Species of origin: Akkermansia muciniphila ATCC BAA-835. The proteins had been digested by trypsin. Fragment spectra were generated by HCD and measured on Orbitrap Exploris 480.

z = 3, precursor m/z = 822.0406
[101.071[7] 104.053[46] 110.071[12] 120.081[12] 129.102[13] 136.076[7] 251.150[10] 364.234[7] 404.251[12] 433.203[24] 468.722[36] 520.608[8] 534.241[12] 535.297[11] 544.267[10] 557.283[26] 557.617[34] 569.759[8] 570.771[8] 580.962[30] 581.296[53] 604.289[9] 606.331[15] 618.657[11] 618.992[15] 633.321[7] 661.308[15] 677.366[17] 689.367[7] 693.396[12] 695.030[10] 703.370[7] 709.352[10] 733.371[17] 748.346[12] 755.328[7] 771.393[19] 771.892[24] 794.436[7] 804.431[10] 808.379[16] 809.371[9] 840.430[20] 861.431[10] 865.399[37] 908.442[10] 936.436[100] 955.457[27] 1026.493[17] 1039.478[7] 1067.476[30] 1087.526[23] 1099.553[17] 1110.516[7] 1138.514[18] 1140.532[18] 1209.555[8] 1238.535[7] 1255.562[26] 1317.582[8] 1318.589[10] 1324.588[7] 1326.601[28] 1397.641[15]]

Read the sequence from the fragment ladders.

Converting the precursor at m/z 822.0406 (3+) to neutral mass gives 2463.100 Da.

y series, read from the C-terminus, beginning at water plus a proton (19.018):
y ion 404.251: +385.233 = a stretch that the mass alone does not identify
y ion 535.297: +131.046 = M
y ion 606.331: +71.034 = A
y ion 677.366: +71.035 = A
y ion 840.430: +163.064 = Y
y ion 955.457: +115.027 = D
y ion 1026.493: +71.036 = A
y ion 1140.532: +114.039 = N
y ion 1255.562: +115.030 = D
y ion 1326.601: +71.039 = A
y ion 1397.641: +71.040 = A
Mass difference, last y ion to MH+: 1066.47 = a stretch that the mass alone does not identify

From the N-terminus, the b series, with one proton (1.007) as its origin:
b ion 604.289: +603.282 = a stretch that the mass alone does not identify
b ion 661.308: +57.019 = G
b ion 808.379: +147.071 = F
b ion 865.399: +57.020 = G
b ion 936.436: +71.037 = A
b ion 1067.476: +131.040 = M
b ion 1138.514: +71.038 = A
b ion 1209.555: +71.041 = A
b ion 1324.588: +115.033 = D

What the steps support is (603.282 Da)GFGAMAADNADYAAM(385.233 Da); they leave the rest open.

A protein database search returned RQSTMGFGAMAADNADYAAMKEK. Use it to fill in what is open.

RQSTM weighs 603.280, for the gap of 603.282.
KEK weighs 385.233, for the gap of 385.233.
The whole peptide comes to 2463.098 Da, against 2463.100 measured.

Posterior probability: 99%
Identified fragments:
| m/z | ion |
|---|---|
| 101.07 | Q immonium |
| 104.05 | M immonium |
| 120.08 | F immonium |
| 129.10 | y1-18 |
| 136.08 | Y immonium |
| 404.25 | y3 |
| 433.20 | b8(2+) |
| 468.72 | b9(2+) |
| 534.24 | b10(2+) |
| 535.30 | y4 |
| 569.76 | b11(2+) |
| 570.77 | y10(2+) |
| 604.29 | b5 |
| 606.33 | y5 |
| 661.31 | b6 |
| 677.37 | y6 |
| 755.33 | b15(2+) |
| 808.38 | b7 |
| 840.43 | y7 |
| 865.40 | b8 |
| 908.44 | a9 |
| 936.44 | b9 |
| 955.46 | y8 |
| 1026.49 | y9 |
| 1039.48 | a10 |
| 1067.48 | b10 |
| 1110.52 | a11 |
| 1138.51 | b11 |
| 1140.53 | y10 |
| 1209.56 | b12 |
| 1238.54 | y11-17 |
| 1255.56 | y11 |
| 1324.59 | b13 |
| 1326.60 | y12 |
| 1397.64 | y13 |
Probably co-isolated: ERVPSGMHARPSVHQALLDDPELDEEISR, 4+, precursor 821.66. Ions: y5 633.32, y6 748.35, y7 861.43, y9 1087.53, y11 1317.58